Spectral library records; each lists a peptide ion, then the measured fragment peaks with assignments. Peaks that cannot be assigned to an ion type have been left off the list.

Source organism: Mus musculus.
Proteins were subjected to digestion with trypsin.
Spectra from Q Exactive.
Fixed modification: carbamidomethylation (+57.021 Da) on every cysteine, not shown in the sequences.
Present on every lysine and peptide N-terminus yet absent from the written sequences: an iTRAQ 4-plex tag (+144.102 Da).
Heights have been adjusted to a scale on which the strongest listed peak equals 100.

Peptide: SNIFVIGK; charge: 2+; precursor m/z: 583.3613
120.08:15 immonium F
145.11:32 whole tag
200.14:3 internal NI-CO
204.15:9 a1
219.15:5 internal FV-CO
228.13:4 internal NI
232.14:16 b1
233.16:4 internal IF-CO
247.14:5 internal FV
261.16:5 internal IF
291.21:82 y1
318.19:5 a2
328.17:4 b2-H2O
346.18:61 b2
348.24:100 y2
375.20:6 internal NIF
431.27:45 a3
459.27:53 b3
461.32:76 y3
560.39:38 y4
578.34:11 a4
606.34:39 b4
705.41:14 b5
707.46:44 y5
820.54:7 y6
934.59:7 y7
Estimated confidence: 0.99

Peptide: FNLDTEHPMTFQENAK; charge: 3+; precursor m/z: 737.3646
102.06:8 immonium E
110.07:72 immonium H
120.08:31 immonium F
145.11:83 whole tag
291.21:100 y1
292.18:8 b1
312.14:8 internal PMT-H2O
330.15:13 internal PMT
362.25:19 y2
406.22:10 b2
476.30:39 y3
501.24:13 b7^2
519.30:17 b3
605.34:16 y4
634.33:37 b4
716.37:10 y5-NH3
717.37:14 b5-H2O
735.38:13 b5
836.43:12 a6
846.42:16 b6-H2O
864.42:32 b6
880.46:15 y6
981.51:20 y7
1209.60:14 y9
Estimated confidence: 0.99

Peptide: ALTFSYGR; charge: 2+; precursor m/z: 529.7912
112.09:8 immonium R-NH3
120.08:8 immonium F
136.08:32 immonium Y
145.11:31 whole tag
157.11:5 y1-H2O
158.09:25 y1-NH3
175.12:63 y1
188.15:32 a1
215.11:20 y2-NH3
216.15:53 b1
221.13:6 internal TF-CO
223.11:5 internal SY-CO
232.14:9 y2
235.11:5 internal FS
249.12:7 internal TF
251.10:4 internal SY
301.24:9 a2
318.14:9 internal TFS-H2O
329.23:18 b2
336.15:8 internal TFS
378.18:21 y3-NH3
395.20:10 y3
412.27:28 b3-H2O
430.28:16 b3
465.21:10 y4-NH3
482.24:24 y4
520.79:6 precursor-H2O^2
559.34:8 b4-H2O
612.28:5 y5-NH3
629.30:46 y5
646.37:22 b5-H2O
664.38:17 b5
712.34:6 y6-H2O
730.35:87 y6
809.43:4 b6-H2O
825.43:5 y7-H2O
826.42:4 y7-NH3
843.44:100 y7
884.47:4 b7
Estimated confidence: 0.99